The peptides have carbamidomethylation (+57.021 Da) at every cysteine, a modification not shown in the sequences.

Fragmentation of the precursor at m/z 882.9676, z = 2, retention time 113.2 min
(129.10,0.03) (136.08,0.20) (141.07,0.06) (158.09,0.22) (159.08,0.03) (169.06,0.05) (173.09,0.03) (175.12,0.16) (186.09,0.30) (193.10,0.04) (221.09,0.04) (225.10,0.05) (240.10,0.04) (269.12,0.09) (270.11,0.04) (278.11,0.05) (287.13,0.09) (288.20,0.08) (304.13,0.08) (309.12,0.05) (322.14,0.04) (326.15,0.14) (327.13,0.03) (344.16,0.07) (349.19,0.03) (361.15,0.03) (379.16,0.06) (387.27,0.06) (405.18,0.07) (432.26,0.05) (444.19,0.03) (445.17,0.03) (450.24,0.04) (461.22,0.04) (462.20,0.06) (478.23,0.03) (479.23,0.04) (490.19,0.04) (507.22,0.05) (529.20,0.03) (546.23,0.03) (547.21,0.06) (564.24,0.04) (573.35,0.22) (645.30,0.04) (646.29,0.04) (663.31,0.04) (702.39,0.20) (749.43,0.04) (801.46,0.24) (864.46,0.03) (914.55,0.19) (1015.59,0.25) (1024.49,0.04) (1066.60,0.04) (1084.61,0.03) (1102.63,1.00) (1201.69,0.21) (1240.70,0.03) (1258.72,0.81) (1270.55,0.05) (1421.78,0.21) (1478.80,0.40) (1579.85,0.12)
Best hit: NATGYGVSTLVEWVLR, confident, 99%
Mods: none | Chemical formula: C80H125N21O24 | Calculated mass: 1763.9206 Da | Error: +0.0 ppm | Share of listed intensity explained: 88% | Bond coverage: 14 of 15 | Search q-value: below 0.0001 | Stretches of unproven order: N1-A2
Assignments: 136.08 is Imm-Y; 141.07 is internal TG-H2O; 158.09 is a2+; 159.08 is internal TG; 169.06 is b2-NH3+; 173.09 is internal AT; 175.12 is y1+; 186.09 is b2+; 193.10 is internal GY-CO; 221.09 is internal GY; 269.12 is b3-H2O+; 270.11 is b3-NH3+; 278.11 is internal GYG; 287.13 is b3+; 288.20 is y2+; 304.13 is internal TGY-H2O; 322.14 is internal TGY; 326.15 is b4-H2O+; 344.16 is b4+; 379.16 is internal TGYG; 387.27 is y3+; 479.23 is a5+; 490.19 is b5-NH3+; 507.22 is b5+; 546.23 is b6-H2O+; 547.21 is b6-NH3+; 564.24 is b6+; 573.35 is y4+; 645.30 is b7-H2O+; 646.29 is b7-NH3+; 663.31 is b7+; 702.39 is y5+; 801.46 is y6+; 914.55 is y7+; 1015.59 is y8+; 1084.61 is y9-H2O+; 1102.63 is y9+; 1201.69 is y10+; 1240.70 is y11-H2O+; 1258.72 is y11+; 1421.78 is y12+; 1478.80 is y13+; 1579.85 is y14+

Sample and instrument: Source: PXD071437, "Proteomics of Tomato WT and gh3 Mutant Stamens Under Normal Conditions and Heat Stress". Sample: Solanum lycopersicum. Experimental condition: strain: Micro-Tom; material: stamens from 10 mm floral buds. Enzyme used for proteolysis: trypsin. The spectra were recorded on Q Exactive.